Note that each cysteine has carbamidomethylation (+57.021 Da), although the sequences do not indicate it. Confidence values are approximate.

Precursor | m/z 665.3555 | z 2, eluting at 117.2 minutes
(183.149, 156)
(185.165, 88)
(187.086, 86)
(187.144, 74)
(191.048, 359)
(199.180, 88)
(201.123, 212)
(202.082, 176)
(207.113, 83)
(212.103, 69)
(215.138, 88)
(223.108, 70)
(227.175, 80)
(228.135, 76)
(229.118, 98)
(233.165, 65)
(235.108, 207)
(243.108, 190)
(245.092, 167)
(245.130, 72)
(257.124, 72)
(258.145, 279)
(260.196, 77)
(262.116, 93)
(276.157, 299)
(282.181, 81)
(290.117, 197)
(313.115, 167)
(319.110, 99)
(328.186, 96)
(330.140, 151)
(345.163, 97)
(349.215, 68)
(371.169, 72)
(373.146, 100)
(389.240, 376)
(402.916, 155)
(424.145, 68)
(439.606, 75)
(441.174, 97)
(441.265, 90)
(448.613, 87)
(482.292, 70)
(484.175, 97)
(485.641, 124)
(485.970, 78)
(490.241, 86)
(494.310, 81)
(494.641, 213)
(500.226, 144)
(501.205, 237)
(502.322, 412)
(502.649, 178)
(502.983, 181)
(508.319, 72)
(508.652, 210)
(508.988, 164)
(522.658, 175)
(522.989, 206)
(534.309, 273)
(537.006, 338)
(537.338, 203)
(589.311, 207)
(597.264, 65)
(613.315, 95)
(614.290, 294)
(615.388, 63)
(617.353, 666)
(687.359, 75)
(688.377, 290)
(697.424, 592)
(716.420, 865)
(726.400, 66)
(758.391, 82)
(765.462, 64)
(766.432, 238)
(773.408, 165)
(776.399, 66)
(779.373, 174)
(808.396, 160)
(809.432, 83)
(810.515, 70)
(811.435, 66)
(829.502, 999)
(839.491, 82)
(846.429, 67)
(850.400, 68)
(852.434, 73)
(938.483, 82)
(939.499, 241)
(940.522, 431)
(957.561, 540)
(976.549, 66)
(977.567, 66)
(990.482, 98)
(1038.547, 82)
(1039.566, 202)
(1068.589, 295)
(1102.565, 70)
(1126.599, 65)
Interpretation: [+43.0058]-SNQQLVDIIEK (high, 99%)
Modifications: carbamylation on the N-terminus | Bonds covered: 7 of 10 | Protein match: Proteasome activator complex subunit 3 (PSME3, P61289) | Position in protein: 111-121 | Organism: Homo sapiens | Measured neutral mass: 1328.696 Da
Fragment assignments: 829.502 = y7, 716.420 = y6, 617.353 = y5, 957.561 = y8, 502.322 = y4, 389.240 = y3, 276.157 = y2, 1068.589 = y9-NH3, 614.290 = b5, 258.145 = y2-H2O, 534.309 = y9-H2O 2+, 501.205 = b4, 373.146 = b3, 484.175 = b4-NH3, 328.186 = int(LVD), 371.169 = int(NQQ), 597.264 = b5-NH3

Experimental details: Sample: Homo sapiens. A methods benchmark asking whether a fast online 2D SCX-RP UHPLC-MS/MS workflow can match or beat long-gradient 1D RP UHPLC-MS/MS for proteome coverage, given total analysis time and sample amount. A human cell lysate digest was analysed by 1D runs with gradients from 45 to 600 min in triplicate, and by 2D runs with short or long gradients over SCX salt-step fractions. Sample conditions: material: cell lysate tryptic digest; method: 1D RP UHPLC-MS/MS, 180 min gradient. Digestion enzyme: trypsin. MS/MS fragmentation: HCD.